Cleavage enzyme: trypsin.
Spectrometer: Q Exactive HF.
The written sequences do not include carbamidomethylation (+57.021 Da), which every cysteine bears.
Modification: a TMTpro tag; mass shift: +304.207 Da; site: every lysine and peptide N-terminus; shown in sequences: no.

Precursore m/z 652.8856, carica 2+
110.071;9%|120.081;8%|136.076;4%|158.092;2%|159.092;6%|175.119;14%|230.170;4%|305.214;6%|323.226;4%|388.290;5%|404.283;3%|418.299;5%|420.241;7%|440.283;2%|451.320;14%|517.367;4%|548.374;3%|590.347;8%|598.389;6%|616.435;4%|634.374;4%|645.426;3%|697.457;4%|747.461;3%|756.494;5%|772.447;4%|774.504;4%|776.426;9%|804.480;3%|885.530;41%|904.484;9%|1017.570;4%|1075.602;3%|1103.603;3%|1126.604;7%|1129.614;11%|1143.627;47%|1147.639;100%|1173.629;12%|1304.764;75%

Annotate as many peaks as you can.
- 175.119: y1+ +R
- 772.447: y6+
- 885.530: y7+ +I
- 420.241: b1+ +D
- 590.347: b3+ +IG
- 776.426: b4+ +W
- 904.484: b5+ +Q
- 1017.570: b6+ +L
- 158.092: y1-NH3+
- 1304.764: parent+
- 159.092: Imm-W
- 305.214: whole tag

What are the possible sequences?
1. DIGWQLLR: 0.99

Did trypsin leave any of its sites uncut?
The peptide contains none.